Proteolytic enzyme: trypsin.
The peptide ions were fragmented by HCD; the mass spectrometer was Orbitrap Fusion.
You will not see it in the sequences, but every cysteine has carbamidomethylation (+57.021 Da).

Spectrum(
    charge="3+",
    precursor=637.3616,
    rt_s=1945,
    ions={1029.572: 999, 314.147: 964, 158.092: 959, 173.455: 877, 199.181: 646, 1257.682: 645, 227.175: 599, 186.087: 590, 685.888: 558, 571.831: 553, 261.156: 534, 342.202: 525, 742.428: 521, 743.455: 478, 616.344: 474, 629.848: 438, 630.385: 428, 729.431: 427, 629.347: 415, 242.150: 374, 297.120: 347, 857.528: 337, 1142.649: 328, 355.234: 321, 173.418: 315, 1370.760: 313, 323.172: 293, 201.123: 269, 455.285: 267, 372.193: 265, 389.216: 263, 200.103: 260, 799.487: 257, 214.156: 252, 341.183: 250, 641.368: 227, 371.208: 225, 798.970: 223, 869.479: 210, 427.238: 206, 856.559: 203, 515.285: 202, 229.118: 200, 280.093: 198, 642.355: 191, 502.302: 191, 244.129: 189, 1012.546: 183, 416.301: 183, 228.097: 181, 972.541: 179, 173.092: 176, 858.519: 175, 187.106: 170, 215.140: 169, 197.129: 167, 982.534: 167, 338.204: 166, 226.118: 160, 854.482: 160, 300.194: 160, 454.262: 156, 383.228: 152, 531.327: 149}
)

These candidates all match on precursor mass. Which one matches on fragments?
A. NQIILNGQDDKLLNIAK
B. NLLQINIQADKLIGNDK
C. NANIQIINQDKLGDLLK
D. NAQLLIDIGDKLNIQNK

Option D. Matching the b and y ions to the spectrum gives 0 for A, 0 for B, 1 for C and 20 for D.

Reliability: very strong, 99%
Fragment annotation: y2 +NK 261.156, y3 +Q 389.216, y4 +I 502.302, y5 +N 616.344, y6 +L 729.431, y7 +K 857.528, y8 +D 972.541, y9 +G 1029.572, y9^2 515.285, y10 +I 1142.649, y10^2 571.831, y11 +D 1257.682, y11^2 629.347, y12 +I 1370.760, y12^2 685.888, y13^2 +L 742.428, y14^2 +L 798.970, b2 +NA 186.087, b3 +Q 314.147, b4 +L 427.238, y2-NH3 244.129, y3-H2O 371.208, y3-NH3 372.193, y9-NH3 1012.546, y15-NH3^2 854.482, b3-NH3 297.120, a2 158.092, int(LL-CO) 199.181, int(AQ) 200.103, int(ID-CO) 201.123, int(QL-CO) 214.156, int(LL) 227.175, int(ID) 229.118, int(QL) 242.150, int(LID) 342.202, int(QLL) 355.234, int(LLID) 455.285, y11^2 isotope 629.848